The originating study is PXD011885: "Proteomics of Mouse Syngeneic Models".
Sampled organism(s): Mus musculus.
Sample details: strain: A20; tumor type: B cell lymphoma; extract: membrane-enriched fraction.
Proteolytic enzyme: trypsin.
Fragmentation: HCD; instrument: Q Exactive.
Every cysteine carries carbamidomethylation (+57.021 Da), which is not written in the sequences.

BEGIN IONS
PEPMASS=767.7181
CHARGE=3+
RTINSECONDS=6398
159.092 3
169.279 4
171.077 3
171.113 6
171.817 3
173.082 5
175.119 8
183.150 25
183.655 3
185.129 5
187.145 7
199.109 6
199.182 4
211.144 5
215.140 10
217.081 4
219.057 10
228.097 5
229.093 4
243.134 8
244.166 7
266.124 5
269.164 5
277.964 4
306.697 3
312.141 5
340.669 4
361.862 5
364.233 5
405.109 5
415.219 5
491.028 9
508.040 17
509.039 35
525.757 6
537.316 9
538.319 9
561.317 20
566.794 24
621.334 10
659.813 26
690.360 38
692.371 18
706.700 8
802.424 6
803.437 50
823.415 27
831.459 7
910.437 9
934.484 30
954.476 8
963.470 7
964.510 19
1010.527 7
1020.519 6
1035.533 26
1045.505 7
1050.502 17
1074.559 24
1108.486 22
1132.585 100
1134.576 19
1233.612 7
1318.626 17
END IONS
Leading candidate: ILHQEAMSASTPTMIESWLR (prob. 0.99)
PTMs: none
Molecular formula: C100H161N27O31S2
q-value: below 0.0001
Source protein: 1-phosphatidylinositol 4,5-bisphosphate phosphodiesterase gamma-2 (Plcg2, Q8CIH5)
Organism: Mus musculus
Order not fixed by the main ion series: I1-H3, Q4-E5, A9-S10, S17-L19
Fragment annotation: 175.119 y1; 561.317 y4; 690.360 y5; 803.437 y6; 934.484 y7; 1035.533 y8; 1132.585 y9; 566.794 y9++; 1233.612 y10; 364.233 b3; 621.334 b5; 692.371 b6; 823.415 b7; 910.437 b8; 963.470 b9-H2O; 1050.502 b10-H2O; 525.757 b10-H2O++; 199.182 a2; 171.113 internal TP-CO; 199.109 internal TP; 215.140 internal IE-CO; 217.081 internal ES; 243.134 internal IE; 266.124 internal HQ; 159.092 Imm-W